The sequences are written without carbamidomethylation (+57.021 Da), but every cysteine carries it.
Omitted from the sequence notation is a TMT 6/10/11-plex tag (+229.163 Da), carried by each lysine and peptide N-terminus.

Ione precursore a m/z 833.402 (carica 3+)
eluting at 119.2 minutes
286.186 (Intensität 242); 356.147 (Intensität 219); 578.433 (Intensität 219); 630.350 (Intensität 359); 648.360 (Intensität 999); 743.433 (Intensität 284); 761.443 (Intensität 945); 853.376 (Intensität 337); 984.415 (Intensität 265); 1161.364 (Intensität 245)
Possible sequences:
1. MTVSIPEELDGLMDEAAYER, 60%
Neutral mass: 2497.184 Da
Ions assigned:
356.147 → int(PEE)
630.350 → b4-18
648.360 → b4
743.433 → b5-18
761.443 → b5
853.376 → y7
984.415 → y8

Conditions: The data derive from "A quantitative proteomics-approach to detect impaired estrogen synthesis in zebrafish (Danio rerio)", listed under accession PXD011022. The sample material stems from Danio rerio. Sample conditions: material: testis; time: 21 days exposure. The protein sample was treated with trypsin for digestion. Mass spectrometer used: Q Exactive.